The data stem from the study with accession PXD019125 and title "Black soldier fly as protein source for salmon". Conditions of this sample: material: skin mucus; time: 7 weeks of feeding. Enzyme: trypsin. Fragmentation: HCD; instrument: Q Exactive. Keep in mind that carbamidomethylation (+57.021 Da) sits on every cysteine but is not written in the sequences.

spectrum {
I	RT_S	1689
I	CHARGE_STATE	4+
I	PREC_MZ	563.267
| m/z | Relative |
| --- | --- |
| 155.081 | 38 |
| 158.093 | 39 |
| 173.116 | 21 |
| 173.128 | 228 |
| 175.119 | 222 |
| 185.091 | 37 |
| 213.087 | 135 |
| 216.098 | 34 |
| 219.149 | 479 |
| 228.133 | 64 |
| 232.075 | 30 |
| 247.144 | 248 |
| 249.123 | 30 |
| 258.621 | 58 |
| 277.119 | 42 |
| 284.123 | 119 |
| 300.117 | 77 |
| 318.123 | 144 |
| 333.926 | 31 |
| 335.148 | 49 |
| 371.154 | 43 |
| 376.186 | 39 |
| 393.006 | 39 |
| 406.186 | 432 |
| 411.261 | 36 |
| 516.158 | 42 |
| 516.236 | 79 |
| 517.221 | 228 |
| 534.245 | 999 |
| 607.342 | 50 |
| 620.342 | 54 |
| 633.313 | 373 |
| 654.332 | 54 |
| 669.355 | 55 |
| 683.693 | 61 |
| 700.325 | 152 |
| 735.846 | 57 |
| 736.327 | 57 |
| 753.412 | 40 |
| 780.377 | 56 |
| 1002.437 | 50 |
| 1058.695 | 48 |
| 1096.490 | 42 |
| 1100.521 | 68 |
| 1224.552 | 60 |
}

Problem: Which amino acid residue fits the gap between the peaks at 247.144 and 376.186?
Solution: A gap of 129.042 fits glutamate (E), residue mass 129.043.

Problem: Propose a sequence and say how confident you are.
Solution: VFEECHKAVSPDAFVQACR [99%]

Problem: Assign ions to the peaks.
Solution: {"y1": 175.12, "y2": 335.15, "y3": 406.19, "y4": 534.25, "y5": 633.31, "y6": 780.38, "b2": 247.14, "b3": 376.19, "b9": 1100.52, "b12^2": 700.33, "b13^2": 735.85, "y1-NH3": 158.09, "y2-NH3": 318.12, "y4-H2O": 516.24, "y4-NH3": 517.22, "a2": 219.15, "internal SP": 185.09, "internal PD": 213.09, "internal VQ": 228.13, "internal AC": 232.08, "internal FE-CO": 249.12, "internal FE": 277.12, "internal PDA": 284.12, "internal SPD": 300.12, "internal SPDA": 371.15}

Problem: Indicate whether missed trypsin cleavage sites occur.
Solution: Count: 1. Location: after K7.